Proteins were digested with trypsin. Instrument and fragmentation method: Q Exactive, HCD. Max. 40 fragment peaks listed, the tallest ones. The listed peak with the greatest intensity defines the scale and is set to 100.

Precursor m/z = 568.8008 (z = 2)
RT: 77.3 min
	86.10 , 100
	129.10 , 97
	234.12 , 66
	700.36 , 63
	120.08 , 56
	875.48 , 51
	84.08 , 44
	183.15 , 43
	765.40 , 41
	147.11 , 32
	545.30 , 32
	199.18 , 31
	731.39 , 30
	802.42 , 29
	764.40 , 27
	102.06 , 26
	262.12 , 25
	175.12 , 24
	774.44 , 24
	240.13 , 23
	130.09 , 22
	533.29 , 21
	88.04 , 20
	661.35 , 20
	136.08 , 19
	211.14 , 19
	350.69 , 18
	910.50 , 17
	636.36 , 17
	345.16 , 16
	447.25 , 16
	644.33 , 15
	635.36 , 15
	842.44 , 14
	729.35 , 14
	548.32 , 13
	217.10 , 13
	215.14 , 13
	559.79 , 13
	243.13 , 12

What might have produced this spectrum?
NFTIQGSEIK (0.99)

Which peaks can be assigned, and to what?
84.08 = imm(K-17); 86.10 = imm(L/I); 102.06 = imm(E); 120.08 = imm(F); 129.10 = y1-18; 130.09 = y1-17; 147.11 = y1; 234.12 = a2; 262.12 = b2; 345.16 = b3-18; 533.29 = y5; 559.79 = parent-18(2+); 644.33 = y6-17; 661.35 = y6; 774.44 = y7; 875.48 = y8

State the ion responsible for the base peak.
At m/z 86.10 the ion is imm(L/I), which denotes the immonium ion of leucine or isoleucine.

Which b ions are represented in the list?
b2.

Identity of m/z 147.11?
m/z 147.11 is y1: the last residue (K), charge 1+.